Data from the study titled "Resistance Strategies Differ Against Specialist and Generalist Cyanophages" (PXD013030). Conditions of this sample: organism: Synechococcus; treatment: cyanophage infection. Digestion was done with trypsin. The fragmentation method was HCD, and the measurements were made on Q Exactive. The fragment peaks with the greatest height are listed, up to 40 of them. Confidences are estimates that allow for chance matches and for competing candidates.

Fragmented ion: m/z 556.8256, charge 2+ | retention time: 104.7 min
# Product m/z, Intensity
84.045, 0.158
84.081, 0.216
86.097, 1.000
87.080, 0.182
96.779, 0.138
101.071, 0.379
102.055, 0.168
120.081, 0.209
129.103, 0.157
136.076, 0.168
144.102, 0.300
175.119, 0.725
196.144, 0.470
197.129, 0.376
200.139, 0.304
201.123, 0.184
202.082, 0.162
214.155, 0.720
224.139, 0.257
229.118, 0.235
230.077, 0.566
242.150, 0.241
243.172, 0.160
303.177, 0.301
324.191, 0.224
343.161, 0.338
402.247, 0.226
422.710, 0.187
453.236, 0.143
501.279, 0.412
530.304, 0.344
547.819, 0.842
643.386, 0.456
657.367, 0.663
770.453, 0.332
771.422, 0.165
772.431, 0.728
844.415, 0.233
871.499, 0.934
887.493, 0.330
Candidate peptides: {"QIVELQVQR": 0.99}
Precursor error: +1.5 ppm | Explained intensity: 58% | Measured neutral mass: 1111.637 Da | Order not fixed by the main ion series: Q1-I2
Peak annotations: 84.05 = E-H2O immonium | 86.10 = L/I immonium | 101.07 = a1 | 102.06 = E immonium | 175.12 = y1 | 201.12 = internal-VE-CO | 214.16 = a2 | 224.14 = b2-H2O | 229.12 = internal-VE | 242.15 = b2 | 303.18 = y2 | 324.19 = b3-NH3 | 402.25 = y3 | 453.24 = b4-NH3 | 530.30 = y4 | 547.82 = prec-H2O^2+ | 643.39 = y5 | 772.43 = y6 | 871.50 = y7